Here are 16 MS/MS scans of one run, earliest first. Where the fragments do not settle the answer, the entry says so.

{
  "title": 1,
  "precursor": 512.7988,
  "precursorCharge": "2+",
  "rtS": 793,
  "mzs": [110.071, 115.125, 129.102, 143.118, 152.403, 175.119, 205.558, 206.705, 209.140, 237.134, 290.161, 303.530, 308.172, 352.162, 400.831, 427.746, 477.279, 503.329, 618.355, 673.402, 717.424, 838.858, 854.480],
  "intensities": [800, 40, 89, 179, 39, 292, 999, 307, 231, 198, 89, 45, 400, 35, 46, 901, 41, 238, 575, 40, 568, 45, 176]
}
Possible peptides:
- AVHVDTVKR [99%]
Explained peaks: 110.071 imm(H); 143.118 a2; 175.119 y1; 209.140 int VH-CO; 237.134 int VH; 290.161 b3-H2O; 308.172 b3; 352.162 int HVD; 427.746 y7^2; 477.279 y8^2; 503.329 y4; 618.355 y5; 717.424 y6; 854.480 y7

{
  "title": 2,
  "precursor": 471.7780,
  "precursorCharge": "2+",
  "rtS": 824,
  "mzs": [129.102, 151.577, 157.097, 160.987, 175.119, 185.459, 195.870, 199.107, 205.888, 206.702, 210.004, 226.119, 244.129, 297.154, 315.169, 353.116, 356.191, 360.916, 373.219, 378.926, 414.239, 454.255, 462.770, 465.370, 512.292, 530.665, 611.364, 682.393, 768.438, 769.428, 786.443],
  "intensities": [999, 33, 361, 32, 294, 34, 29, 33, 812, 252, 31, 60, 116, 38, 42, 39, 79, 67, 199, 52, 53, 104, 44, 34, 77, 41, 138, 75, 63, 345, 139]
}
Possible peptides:
- GVSAVRPTR [99%]
Explained peaks: 129.102 a2; 157.097 b2; 175.119 y1; 199.107 int PT; 226.119 b3-H2O; 244.129 b3; 297.154 b4-H2O; 315.169 b4; 356.191 y3-NH3; 373.219 y3; 414.239 b5; 462.770 precursor-H2O^2; 512.292 y4-NH3; 611.364 y5-NH3; 682.393 y6-NH3; 768.438 b8; 769.428 y7-NH3

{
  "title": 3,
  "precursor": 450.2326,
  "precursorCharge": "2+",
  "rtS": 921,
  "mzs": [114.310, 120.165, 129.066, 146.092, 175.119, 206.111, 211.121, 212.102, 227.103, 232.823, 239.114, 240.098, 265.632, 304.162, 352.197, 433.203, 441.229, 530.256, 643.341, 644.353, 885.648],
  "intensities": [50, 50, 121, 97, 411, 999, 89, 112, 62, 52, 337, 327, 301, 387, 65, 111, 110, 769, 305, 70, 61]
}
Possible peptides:
- QQLPEER [99%]
Explained peaks: 175.119 y1; 227.103 int PE; 239.114 b2-H2O; 240.098 b2-NH3; 265.632 y4^2; 304.162 y2; 352.197 b3-H2O; 433.203 y3; 441.229 precursor-H2O^2; 530.256 y4; 643.341 y5

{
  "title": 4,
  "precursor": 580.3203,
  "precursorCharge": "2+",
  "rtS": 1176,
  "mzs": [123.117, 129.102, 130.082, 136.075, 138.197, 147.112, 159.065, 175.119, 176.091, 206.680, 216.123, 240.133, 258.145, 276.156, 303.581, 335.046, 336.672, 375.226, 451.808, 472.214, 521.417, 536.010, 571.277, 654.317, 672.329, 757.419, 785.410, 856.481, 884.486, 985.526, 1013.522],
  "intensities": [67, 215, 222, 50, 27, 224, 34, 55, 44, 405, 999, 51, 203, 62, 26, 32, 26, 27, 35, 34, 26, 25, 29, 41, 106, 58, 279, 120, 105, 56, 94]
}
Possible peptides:
- RGEEVTLVEK [99%]
Explained peaks: 129.102 y1-H2O; 147.112 y1; 258.145 y2-H2O; 276.156 y2; 336.672 b6^2; 375.226 y3; 472.214 b4; 571.277 b5; 654.317 b6-H2O; 672.329 b6; 757.419 a7; 785.410 b7; 884.486 b8; 985.526 y9-H2O; 1013.522 b9

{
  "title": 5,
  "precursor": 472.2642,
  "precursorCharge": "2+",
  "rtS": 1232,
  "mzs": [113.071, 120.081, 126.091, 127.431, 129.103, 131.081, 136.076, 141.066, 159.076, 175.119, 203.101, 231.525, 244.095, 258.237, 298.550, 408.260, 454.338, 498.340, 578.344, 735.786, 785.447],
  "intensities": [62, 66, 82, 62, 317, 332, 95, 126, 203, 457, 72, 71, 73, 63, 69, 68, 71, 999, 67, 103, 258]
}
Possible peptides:
- ASGTEPIIR [90%]
Explained peaks: 131.081 a2; 141.066 b2-H2O; 159.076 b2; 175.119 y1; 498.340 y4; 785.447 y7

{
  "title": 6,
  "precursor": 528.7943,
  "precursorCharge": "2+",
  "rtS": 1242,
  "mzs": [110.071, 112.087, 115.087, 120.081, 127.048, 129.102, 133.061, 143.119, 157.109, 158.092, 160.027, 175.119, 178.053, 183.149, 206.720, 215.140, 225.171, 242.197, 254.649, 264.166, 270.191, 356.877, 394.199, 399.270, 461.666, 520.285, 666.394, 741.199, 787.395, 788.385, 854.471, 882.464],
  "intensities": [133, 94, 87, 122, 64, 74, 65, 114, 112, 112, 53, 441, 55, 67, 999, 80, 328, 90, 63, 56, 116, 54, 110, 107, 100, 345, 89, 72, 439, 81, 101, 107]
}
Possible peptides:
- RIPGLESER [90%]
Explained peaks: 112.087 imm(R-NH3); 157.109 y1-H2O; 158.092 y1-NH3; 175.119 y1; 242.197 a2; 270.191 b2; 394.199 y7^2; 520.285 precursor-NH3^2; 666.394 b6; 787.395 y7; 854.471 a8; 882.464 b8

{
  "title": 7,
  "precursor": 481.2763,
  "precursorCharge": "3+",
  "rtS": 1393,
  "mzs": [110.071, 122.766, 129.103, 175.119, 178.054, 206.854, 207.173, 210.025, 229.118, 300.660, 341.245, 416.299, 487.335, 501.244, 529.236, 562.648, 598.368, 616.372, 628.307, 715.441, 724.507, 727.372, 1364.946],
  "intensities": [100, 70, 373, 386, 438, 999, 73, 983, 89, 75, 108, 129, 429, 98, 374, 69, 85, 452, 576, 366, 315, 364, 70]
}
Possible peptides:
- ERNEVVVEALKR [99%]
Explained peaks: 175.119 y1; 229.118 int EV; 416.299 y3; 487.335 y4; 501.244 a4; 529.236 b4; 598.368 y5-H2O; 616.372 y5; 628.307 b5; 715.441 y6; 727.372 b6

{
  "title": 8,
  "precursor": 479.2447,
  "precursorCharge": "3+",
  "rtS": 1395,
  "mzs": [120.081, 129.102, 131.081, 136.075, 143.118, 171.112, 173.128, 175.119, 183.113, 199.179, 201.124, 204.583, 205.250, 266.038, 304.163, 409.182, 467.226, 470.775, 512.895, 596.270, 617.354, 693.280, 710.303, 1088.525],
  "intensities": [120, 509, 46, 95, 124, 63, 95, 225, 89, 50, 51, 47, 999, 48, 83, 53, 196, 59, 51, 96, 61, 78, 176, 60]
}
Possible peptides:
- AKGLENLNEYER [90%]
Explained peaks: 120.081 b3-H2O^2; 136.075 imm(Y); 175.119 y1; 183.113 b2-NH3; 304.163 y2; 467.226 y3; 596.270 y4; 693.280 y5-NH3; 710.303 y5

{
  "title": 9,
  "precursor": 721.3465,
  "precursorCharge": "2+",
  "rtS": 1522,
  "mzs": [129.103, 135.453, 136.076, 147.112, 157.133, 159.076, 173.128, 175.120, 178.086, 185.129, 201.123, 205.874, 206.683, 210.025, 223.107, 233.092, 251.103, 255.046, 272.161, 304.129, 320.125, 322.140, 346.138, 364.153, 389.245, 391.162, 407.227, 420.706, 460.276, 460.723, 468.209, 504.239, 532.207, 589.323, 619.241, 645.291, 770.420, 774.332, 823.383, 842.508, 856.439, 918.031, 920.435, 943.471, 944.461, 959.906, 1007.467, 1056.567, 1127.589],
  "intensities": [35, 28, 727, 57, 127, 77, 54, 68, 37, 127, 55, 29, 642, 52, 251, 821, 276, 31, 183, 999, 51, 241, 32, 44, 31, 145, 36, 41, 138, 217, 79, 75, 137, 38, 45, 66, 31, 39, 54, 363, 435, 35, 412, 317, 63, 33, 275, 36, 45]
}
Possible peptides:
- YSALSPSM(+15.99)EAIEK [99%]
Explained peaks: 129.103 y1-H2O; 136.076 imm(Y); 147.112 y1; 157.133 int AL-CO; 159.076 int SA; 173.128 int LS-CO; 185.129 int AL; 201.123 int LS; 223.107 a2; 233.092 b2-H2O; 251.103 b2; 272.161 int SAL; 304.129 b3-H2O; 322.140 b3; 389.245 y3; 460.276 y4; 460.723 y8^2; 504.239 y9^2; 532.207 int PSM(+15.99)EA; 589.323 y5; 645.291 int PSM(+15.99)EAI; 823.383 y7; 856.439 y8-CH4SO; 920.435 y8; 943.471 y9-CH4SO; 1007.467 y9; 1127.589 y11-CH4SO

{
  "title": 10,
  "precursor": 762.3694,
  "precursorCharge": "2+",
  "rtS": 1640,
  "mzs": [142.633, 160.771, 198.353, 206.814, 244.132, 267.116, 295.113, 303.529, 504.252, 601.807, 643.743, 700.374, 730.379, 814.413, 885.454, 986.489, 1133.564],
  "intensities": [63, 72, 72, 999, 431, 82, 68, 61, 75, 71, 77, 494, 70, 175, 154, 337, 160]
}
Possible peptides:
- SGVM(+15.99)FTANPVTNNR [99%]
Explained peaks: 244.132 b3; 267.116 int M(+15.99)F-CO; 295.113 int M(+15.99)F; 504.252 y4; 700.374 y6; 814.413 y7; 885.454 y8; 986.489 y9; 1133.564 y10

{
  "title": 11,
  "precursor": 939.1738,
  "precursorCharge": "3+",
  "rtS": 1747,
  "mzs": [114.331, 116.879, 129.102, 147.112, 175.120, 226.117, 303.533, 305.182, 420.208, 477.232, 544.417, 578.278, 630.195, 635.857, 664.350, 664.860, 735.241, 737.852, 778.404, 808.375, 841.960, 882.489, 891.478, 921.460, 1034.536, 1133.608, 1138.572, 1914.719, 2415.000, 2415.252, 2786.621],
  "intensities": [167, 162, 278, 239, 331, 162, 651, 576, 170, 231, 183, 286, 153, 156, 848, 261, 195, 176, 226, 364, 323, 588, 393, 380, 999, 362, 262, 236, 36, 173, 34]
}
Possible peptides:
- ETSVAVRPSEKGVVDKVIITETGDGTK [90%]
Explained peaks: 129.102 y1-H2O; 147.112 y1; 305.182 y3; 420.208 y4; 477.232 y5; 578.278 y6; 808.375 y8; 841.960 b16^2; 882.489 b17-H2O^2; 891.478 b17^2; 921.460 y9; 1034.536 y10; 1133.608 y11

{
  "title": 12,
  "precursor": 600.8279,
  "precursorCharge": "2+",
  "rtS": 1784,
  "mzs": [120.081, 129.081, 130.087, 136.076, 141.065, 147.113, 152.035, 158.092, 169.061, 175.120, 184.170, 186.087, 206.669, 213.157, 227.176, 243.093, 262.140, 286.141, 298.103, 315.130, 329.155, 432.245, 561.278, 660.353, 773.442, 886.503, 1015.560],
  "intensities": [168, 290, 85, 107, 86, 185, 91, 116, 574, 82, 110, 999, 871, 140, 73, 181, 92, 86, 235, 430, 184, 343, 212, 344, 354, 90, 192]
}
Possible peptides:
- GQEIIVEGIDK [99%]
Explained peaks: 130.087 y1-NH3; 147.113 y1; 158.092 a2; 169.061 b2-NH3; 186.087 b2; 213.157 int IV; 227.176 int II; 262.140 y2; 286.141 int VEG; 298.103 b3-NH3; 315.130 b3; 432.245 y4; 660.353 y6; 773.442 y7; 1015.560 y9

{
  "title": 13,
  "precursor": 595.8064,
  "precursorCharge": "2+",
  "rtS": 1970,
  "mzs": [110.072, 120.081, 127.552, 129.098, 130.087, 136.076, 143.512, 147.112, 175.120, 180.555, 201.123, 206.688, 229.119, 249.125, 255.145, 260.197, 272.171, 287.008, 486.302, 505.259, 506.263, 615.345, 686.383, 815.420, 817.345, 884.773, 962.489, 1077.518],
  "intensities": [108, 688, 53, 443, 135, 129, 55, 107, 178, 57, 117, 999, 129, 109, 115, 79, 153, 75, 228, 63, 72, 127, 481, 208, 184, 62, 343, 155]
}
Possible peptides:
- IDFEAETIPR [99%]
Explained peaks: 120.081 imm(F); 175.120 y1; 201.123 a2; 229.119 b2; 255.145 y2-NH3; 272.171 y2; 486.302 y4; 615.345 y5; 686.383 y6; 815.420 y7; 962.489 y8; 1077.518 y9

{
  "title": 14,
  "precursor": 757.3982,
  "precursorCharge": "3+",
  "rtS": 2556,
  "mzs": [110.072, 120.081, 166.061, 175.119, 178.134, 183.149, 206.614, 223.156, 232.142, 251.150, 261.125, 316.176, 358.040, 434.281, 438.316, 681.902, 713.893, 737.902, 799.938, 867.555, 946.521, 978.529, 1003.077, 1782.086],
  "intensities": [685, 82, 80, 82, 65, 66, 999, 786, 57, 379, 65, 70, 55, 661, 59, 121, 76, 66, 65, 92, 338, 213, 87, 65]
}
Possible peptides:
- HIM(+15.99)LVADM(+15.99)MTLDGIVRPIGR [50%]
- HIM(+15.99)LVADMM(+15.99)TLDGIVRPIGR [35%]
Explained peaks, assuming the first: 110.072 imm(H); 175.119 y1; 223.156 a2; 232.142 y2; 251.150 b2; 261.125 int IM(+15.99); 434.281 y8^2; 737.902 y13^2; 867.555 y8

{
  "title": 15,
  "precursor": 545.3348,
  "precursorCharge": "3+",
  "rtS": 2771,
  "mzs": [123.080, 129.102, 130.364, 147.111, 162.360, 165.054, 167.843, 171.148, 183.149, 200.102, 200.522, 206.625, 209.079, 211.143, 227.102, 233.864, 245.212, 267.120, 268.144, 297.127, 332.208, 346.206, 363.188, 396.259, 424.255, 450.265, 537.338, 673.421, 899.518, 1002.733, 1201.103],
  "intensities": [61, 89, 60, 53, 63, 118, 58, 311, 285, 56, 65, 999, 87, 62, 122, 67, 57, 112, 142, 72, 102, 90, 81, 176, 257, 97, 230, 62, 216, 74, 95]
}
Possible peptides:
- VVPIGGVLPETLIAQK [90%]
Explained peaks: 129.102 y1-H2O; 147.111 y1; 171.148 a2; 346.206 y3; 450.265 y8^2; 673.421 y6; 899.518 y8

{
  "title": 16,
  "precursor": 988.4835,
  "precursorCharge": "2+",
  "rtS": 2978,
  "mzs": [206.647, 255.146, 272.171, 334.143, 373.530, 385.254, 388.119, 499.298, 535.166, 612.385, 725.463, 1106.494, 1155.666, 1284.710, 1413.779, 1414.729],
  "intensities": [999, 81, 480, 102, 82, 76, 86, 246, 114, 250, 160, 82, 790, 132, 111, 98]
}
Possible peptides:
- ASQEM(+15.99)EEPFWIINIPR [99%]
Explained peaks: 255.146 y2-NH3; 272.171 y2; 385.254 y3; 499.298 y4; 535.166 int EM(+15.99)EE; 612.385 y5; 725.463 y6; 1155.666 y9; 1284.710 y10

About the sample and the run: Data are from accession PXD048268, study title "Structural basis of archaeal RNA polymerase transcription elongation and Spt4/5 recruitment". Source organism: Pyrococcus furiosus. Structure-function study of archaeal RNA polymerase and Spt4/5 in Pyrococcus furiosus. Affinity purification-mass spectrometry compared His-tagged RNA polymerase (rpoD-tagged strain) pulldowns with a His-tag-only control strain to identify interacting proteins, four replicates each. Recorded for this sample: material: His-tag affinity eluate from cell lysate; genotype: His-tagged rpoD (RNA polymerase subunit D); treatment: pulldown bait: His-tagged RNA polymerase; time: 12 hours growth; medium: half-strength SME with yeast extract, peptone, pyruvate; setting: 95 °C, anaerobic. The peptides come from proteins digested with trypsin. Measured on Q Exactive HF.